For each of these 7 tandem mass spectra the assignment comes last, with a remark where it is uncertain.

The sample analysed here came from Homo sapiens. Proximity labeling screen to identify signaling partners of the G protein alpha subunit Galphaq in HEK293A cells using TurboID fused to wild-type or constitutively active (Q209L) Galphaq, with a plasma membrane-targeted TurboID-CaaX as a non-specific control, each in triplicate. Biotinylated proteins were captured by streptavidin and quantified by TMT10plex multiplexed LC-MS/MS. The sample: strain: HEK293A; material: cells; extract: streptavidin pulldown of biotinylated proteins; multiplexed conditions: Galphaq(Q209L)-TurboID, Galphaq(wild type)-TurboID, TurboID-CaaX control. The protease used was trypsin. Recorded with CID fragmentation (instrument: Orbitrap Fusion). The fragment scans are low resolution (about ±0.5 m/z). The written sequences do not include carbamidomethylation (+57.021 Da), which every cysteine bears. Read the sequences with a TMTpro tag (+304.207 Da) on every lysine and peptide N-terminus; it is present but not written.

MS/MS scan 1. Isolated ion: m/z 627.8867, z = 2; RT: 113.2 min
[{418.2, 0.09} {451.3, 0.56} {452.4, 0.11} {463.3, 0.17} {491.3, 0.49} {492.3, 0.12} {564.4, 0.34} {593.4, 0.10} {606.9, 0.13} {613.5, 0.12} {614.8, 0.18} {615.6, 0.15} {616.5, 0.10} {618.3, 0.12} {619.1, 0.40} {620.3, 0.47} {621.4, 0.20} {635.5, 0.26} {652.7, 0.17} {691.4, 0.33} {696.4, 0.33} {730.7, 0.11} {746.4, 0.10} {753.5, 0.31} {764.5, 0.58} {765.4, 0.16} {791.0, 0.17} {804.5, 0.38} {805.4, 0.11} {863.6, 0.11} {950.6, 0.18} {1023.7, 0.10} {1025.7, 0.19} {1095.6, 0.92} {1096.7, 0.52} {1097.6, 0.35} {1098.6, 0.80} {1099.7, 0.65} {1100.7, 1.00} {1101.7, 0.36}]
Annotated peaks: no assignments
Match: no confident match

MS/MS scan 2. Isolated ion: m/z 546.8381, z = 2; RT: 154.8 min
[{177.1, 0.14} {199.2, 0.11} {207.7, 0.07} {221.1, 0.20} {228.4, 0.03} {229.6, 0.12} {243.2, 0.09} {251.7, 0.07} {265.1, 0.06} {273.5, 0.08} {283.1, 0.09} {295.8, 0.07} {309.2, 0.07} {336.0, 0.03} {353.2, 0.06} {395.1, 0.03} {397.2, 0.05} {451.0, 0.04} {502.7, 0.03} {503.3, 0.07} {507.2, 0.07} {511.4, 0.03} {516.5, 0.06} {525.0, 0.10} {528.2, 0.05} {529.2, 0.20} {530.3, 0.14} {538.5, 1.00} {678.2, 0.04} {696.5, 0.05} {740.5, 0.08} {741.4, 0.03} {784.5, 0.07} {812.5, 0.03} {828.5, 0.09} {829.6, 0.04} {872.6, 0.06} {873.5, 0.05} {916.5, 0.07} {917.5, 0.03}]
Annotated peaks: no assignments
Match: unassigned

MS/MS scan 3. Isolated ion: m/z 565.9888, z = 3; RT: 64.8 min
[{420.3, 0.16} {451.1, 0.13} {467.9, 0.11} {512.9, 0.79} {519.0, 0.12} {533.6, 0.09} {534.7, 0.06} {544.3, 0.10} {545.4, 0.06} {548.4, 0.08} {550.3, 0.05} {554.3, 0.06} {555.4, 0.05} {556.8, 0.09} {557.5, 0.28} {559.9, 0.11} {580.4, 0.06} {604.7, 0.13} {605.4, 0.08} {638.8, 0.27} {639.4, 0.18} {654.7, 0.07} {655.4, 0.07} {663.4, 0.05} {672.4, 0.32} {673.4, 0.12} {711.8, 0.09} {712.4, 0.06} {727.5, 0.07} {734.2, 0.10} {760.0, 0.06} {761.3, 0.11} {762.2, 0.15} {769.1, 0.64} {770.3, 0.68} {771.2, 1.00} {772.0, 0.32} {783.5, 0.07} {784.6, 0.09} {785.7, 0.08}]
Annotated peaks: 544.3 -> y5, 672.4 -> y6, 638.8 -> y9(2+), 420.3 -> b1, 512.9 -> b4(2+), 605.4 -> b6(2+), 711.8 -> b8(2+), 673.4 -> y6 13C
Match: DGKDQGVNVR 80%; or another sequence or form 20%

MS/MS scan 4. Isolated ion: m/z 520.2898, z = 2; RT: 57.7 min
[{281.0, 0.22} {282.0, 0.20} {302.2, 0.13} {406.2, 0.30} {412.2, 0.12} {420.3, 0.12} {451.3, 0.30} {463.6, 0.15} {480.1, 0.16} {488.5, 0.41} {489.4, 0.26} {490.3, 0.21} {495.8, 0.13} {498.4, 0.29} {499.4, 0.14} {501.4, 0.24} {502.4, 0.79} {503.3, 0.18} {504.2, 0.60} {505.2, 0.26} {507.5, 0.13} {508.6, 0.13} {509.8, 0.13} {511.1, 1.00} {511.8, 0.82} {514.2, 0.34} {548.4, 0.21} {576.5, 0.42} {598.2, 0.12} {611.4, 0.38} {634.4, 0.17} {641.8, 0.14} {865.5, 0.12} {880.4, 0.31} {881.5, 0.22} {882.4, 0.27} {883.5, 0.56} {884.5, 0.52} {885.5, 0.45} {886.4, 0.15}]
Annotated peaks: no assignments
Match: none found

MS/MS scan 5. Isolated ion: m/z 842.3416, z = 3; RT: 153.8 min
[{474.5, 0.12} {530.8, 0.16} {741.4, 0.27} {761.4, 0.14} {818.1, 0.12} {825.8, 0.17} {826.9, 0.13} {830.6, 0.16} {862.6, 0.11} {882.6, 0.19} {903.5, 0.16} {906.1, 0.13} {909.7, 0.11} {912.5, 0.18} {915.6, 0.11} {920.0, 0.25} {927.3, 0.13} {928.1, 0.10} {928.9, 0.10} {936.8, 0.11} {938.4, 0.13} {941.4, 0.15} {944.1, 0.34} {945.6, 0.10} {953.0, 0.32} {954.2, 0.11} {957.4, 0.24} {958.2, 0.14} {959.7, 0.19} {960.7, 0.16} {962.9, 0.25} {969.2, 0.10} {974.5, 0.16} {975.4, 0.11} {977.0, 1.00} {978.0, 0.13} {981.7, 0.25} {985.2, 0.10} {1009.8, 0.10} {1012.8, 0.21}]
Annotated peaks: no assignments
Match: no peptide assigned

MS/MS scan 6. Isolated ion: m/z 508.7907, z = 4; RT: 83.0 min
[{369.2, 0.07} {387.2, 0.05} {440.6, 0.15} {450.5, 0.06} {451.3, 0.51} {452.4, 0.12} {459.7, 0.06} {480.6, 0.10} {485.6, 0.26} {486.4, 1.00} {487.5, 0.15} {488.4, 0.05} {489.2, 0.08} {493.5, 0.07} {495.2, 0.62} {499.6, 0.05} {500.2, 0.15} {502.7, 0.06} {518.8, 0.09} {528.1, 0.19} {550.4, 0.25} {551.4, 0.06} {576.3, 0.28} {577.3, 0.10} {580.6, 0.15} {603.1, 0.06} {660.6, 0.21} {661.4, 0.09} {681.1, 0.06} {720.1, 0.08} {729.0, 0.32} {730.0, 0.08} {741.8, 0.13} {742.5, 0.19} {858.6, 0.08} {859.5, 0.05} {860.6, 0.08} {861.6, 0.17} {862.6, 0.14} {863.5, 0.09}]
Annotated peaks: 451.3 -> y1, 550.4 -> y2, 580.6 -> y7(2+), 729.0 -> y10(2+), 486.4 -> y10(3+), 576.3 -> b3, 603.1 -> b9(2+), 660.6 -> b10(2+), 741.8 -> b11(2+), 495.2 -> b11(3+), 528.1 -> b12(3+), 452.4 -> y1 13C, 551.4 -> y2 13C, 577.3 -> b3 13C
Match: SLAPSIHGHDYVK 65%; or another sequence or form 35%

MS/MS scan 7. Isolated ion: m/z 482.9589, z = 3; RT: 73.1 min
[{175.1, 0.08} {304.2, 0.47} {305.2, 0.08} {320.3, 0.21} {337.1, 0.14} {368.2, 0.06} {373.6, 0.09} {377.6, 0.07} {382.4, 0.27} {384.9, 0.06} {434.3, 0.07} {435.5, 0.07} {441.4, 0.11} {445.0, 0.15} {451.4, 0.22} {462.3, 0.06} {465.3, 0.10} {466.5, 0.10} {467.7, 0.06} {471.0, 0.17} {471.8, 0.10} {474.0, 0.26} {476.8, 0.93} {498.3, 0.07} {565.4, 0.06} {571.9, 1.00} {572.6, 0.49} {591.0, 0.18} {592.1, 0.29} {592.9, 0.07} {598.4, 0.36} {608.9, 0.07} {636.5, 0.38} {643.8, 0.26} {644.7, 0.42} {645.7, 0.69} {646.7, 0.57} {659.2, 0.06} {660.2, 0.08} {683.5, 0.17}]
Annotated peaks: no assignments
Match: no peptide assigned